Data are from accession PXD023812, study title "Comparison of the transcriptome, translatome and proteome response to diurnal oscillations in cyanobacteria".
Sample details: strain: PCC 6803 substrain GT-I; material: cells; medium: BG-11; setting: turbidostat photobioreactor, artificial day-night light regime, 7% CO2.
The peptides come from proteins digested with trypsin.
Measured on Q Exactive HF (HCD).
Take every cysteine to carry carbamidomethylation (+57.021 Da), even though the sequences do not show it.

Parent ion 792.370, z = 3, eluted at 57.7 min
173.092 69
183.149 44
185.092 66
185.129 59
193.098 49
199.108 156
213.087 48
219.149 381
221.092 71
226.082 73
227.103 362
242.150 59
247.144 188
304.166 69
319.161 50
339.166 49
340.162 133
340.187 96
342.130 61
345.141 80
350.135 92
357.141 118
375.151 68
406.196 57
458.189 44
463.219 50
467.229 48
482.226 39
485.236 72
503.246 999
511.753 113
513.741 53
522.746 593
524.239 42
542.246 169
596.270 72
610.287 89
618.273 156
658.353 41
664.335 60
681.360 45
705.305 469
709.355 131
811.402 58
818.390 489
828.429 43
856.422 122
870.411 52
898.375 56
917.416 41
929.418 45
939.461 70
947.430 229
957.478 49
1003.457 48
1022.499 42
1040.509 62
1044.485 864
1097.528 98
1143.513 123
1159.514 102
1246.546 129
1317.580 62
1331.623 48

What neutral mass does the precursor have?
2374.088 Da [(m/z − 1.00728) × 3].

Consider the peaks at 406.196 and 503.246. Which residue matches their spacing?
Difference 97.050, in line with proline (P) (residue mass 97.053).

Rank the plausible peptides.
FVGYELFTTASDPELSDPSGDK
Confidence: 99%
Competing matches: nothing close

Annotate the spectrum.
| m/z | ion |
|---|---|
| 319.16 | y3+ +GDK |
| 406.20 | y4+ +S |
| 503.25 | y5+ +P |
| 618.27 | y6+ +D |
| 705.31 | y7+ +S |
| 818.39 | y8+ +L |
| 947.43 | y9+ +E |
| 1044.49 | y10+ +P |
| 522.75 | y10++ |
| 1159.51 | y11+ +D |
| 1246.55 | y12+ +S |
| 1317.58 | y13+ +A |
| 247.14 | b2+ +FV |
| 304.17 | b3+ +G |
| 467.23 | b4+ +Y |
| 596.27 | b5+ +E |
| 709.36 | b6+ +L |
| 856.42 | b7+ +F |
| 957.48 | b8+ +T |
| 1331.62 | b12+ |
| 485.24 | y5-H2O+ |
| 929.42 | y9-H2O+ |
| 513.74 | y10-H2O++ |
| 939.46 | b8-H2O+ |
| 1040.51 | b9-H2O+ |
| 219.15 | a2+ |
| 681.36 | a6+ |
| 828.43 | a7+ |
| 173.09 | TA internal |
| 185.09 | PS internal |
| 193.10 | GY-CO internal |
| 199.11 | PE-CO internal |
| 213.09 | DP internal |
| 221.09 | GY internal |
| 227.10 | PE internal |
| 340.19 | PEL internal |
| 342.13 | DPE internal |
| 350.14 | GYE internal |
| 357.14 | DPSG internal |
| 375.15 | TASD internal |
| 463.22 | GYEL internal |
| 542.25 | PELSD internal |

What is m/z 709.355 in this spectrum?
Ion: b6+. m/z: 709.355. Corresponds to the first 6 residues (FVGYEL), charge 1+.